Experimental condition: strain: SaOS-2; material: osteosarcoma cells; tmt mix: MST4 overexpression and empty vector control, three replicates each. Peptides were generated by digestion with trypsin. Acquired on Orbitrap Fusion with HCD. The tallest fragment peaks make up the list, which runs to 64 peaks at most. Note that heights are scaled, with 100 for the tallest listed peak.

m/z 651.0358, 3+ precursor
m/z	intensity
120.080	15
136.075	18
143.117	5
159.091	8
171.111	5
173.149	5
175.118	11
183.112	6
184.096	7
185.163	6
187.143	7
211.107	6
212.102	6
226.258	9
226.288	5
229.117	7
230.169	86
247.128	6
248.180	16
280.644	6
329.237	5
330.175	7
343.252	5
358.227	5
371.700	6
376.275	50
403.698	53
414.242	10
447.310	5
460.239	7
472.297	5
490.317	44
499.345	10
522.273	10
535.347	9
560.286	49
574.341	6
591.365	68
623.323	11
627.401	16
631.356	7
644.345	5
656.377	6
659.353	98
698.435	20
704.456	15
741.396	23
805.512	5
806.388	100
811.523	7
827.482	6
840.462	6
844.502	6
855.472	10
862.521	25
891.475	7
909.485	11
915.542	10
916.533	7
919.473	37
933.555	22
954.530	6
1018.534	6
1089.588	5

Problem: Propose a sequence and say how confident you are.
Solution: (tmt)-QSDVM(ox)IVAGTLTNK(tmt)
Confidence: 99%

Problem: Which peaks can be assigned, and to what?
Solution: 143.117 internal-VA-CO; 171.111 internal-VA; 230.169 whole tag; 358.227 b1; 376.275 y1; 490.317 y2; 560.286 b3; 574.341 y3-NH3; 591.365 y3; 631.356 a4; 659.353 b4; 704.456 y4; 806.388 b5; 844.502 y6-H2O; 855.472 b6-CH4SO; 862.521 y6; 891.475 a6; 915.542 y7-H2O; 916.533 y7-NH3; 919.473 b6; 933.555 y7; 1018.534 b7; 1089.588 b8

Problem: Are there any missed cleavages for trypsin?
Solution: No site was missed.